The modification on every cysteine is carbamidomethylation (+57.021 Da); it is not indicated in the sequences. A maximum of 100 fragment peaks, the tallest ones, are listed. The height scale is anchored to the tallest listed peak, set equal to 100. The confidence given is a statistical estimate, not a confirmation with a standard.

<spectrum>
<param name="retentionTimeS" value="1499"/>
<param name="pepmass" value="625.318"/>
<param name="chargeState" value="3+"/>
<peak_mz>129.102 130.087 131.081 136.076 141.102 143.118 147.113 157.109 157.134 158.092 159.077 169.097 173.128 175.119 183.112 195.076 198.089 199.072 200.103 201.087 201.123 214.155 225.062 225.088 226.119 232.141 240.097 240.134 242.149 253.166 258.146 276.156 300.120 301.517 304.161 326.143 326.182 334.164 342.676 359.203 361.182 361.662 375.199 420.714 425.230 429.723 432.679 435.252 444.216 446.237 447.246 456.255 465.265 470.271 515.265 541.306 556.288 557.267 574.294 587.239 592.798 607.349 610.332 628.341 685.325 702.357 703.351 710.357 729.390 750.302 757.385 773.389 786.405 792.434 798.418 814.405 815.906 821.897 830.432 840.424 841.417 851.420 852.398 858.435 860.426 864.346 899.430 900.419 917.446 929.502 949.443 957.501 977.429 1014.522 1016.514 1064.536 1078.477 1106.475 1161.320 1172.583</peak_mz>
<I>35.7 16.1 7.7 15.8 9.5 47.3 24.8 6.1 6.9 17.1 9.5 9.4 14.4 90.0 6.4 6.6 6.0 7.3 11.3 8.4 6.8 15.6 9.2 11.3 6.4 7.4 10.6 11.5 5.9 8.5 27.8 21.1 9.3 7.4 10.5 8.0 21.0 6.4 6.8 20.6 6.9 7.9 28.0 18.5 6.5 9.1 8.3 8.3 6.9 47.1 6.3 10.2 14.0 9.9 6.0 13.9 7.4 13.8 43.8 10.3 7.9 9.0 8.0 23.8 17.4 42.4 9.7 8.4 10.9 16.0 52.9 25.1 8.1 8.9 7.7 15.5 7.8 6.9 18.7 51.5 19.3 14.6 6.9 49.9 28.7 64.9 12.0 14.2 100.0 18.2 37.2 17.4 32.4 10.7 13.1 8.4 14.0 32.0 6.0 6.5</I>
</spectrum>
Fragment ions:
175.119 y1
304.161 y2
375.199 y3
446.237 y4
574.294 y5
702.357 y6
773.389 y7
860.426 y8
917.446 y9
1016.514 y10
470.271 b4
541.306 b5
628.341 b6
757.385 b7
858.435 b8
429.723 b8^2
957.501 b9
1014.522 b10
1172.583 b12
157.109 y1-18
158.092 y1-17
556.288 y5-18
557.267 y5-17
685.325 y6-17
342.676 y6-18^2
899.430 y9-18
900.419 y9-17
253.166 b2-17
610.332 b6-18
840.424 b8-18
420.714 b8-18^2
729.390 a7
830.432 a8
929.502 a9
131.081 int(AS-28)
159.077 int(AS)
173.128 int(TV-28)
183.112 int(TV-18)
200.103 int(AQ)
201.087 int(AE)
201.123 int(TV)
240.134 int(TVG-18)
258.146 int(TVG)
Candidate peptides:
  LRAEASETVGSAQQAAER [0.99]
Theoretical neutral mass: 1872.9290 Da | Share of listed intensity explained: 55% | Backbone bonds with an ion: 14 of 17 | Residues whose order the peaks leave open: L1-E4

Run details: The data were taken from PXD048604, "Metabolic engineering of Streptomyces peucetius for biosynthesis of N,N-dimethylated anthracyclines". Species of origin: Streptomyces peucetius subsp. caesius. Digestion protease: trypsin. Mass spectrometer: Q Exactive HF. Fragmentation method: HCD.